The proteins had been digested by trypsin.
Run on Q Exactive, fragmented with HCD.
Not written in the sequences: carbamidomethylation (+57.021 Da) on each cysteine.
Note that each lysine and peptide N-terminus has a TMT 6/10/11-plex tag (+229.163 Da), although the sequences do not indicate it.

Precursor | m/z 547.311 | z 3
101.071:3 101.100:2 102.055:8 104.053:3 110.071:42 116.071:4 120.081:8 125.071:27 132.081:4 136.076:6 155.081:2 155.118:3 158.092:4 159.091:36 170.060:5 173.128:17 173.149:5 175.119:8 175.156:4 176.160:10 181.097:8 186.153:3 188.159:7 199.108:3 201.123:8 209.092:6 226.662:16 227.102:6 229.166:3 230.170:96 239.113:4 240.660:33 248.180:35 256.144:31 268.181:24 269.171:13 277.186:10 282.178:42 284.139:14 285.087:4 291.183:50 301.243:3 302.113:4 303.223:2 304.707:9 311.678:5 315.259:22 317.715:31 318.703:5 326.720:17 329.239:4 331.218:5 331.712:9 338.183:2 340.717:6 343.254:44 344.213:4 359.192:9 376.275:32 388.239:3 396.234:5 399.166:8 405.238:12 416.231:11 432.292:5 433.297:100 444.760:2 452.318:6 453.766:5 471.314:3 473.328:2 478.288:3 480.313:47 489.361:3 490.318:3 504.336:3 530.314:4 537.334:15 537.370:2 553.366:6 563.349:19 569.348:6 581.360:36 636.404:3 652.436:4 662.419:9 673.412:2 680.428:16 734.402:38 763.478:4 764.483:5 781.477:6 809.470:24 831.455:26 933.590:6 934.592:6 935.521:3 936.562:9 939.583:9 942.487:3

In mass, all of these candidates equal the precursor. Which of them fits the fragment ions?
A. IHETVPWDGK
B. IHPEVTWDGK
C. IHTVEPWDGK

Option C. Ion matches (b and y): 11 for A, 7 for B and 15 for C.

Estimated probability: 99%
Peak identities: 433.297 y2, 230.170 tag ion, 291.183 b3(2+), 480.313 b2, 343.254 b1, 110.071 imm(H), 282.178 b3-H2O(2+), 734.402 y4, 159.091 imm(W), 581.360 b3, 240.660 b2(2+), 376.275 y1, 256.144 int PW-CO, 831.455 y5, 809.470 b5, 315.259 a1, 563.349 b3-H2O, 173.128 int TV-CO, 680.428 b4, 284.139 int PW, 405.238 b5(2+), 416.231 y5(2+), 359.192 y4-NH3(2+), 662.419 b4-H2O, 331.712 b4-H2O(2+), 201.123 int TV, 102.055 imm(E), 399.166 int PWD, 452.318 a2, 209.092 int EP-H2O, 227.102 int EP, 340.717 b4(2+), 553.366 a3, 781.477 a5, 453.766 b6(2+), 396.234 b5-H2O(2+), 652.436 a4, 530.314 y3-H2O, 302.113 int WD, 239.113 int HT, 942.487 y6-H2O, 199.108 int EP-CO, 444.760 b6-H2O(2+), 338.183 int HTV